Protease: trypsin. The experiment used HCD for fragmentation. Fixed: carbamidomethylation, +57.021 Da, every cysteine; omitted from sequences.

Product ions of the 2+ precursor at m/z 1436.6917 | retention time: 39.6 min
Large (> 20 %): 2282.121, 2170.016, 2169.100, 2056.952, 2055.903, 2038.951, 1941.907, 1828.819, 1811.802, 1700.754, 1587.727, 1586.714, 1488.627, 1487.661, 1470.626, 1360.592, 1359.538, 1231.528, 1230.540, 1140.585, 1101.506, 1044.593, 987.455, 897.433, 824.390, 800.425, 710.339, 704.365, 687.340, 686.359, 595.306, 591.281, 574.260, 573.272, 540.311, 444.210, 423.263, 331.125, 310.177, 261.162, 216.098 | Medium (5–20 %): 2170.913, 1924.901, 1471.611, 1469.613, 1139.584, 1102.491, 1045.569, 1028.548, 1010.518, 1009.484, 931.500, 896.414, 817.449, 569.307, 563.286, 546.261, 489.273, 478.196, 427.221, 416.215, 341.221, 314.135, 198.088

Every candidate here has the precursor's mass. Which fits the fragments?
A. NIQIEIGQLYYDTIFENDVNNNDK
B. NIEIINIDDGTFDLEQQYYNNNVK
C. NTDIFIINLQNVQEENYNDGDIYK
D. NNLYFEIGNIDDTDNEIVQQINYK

C: NTDIFIINLQNVQEENYNDGDIYK.

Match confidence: 0.99
Assignments: y2 +YK 310.177 | y3 +I 423.263 | y5 +GD 595.306 | y6 +D 710.339 | y7 +N 824.390 | y8 +Y 987.455 | y9 +N 1101.506 | y10 +E 1230.540 | y12 +QE 1487.661 | y13 +V 1586.714 | y14 +N 1700.754 | y15 +Q 1828.819 | y16 +L 1941.907 | y17 +N 2055.903 | y19 +II 2282.121 | b2 +NT 216.098 | b3 +D 331.125 | b4 +I 444.210 | b5 +F 591.281 | b6 +I 704.365 | b7 +I 817.449 | b8 +N 931.500 | b9 +L 1044.593 | y12-H2O 1469.613 | y12-NH3 1470.626 | y15-NH3 1811.802 | y16-NH3 1924.901 | y17-NH3 2038.951 | b2-H2O 198.088 | b5-H2O 573.272 | b5-NH3 574.260 | b6-H2O 686.359 | b6-NH3 687.340 | b7-NH3 800.425 | a4 416.215 | a5 563.286 | int(IF) 261.162 | int(IIN) 341.221 | int(DIFI) 489.273 | y13 iso1 1587.727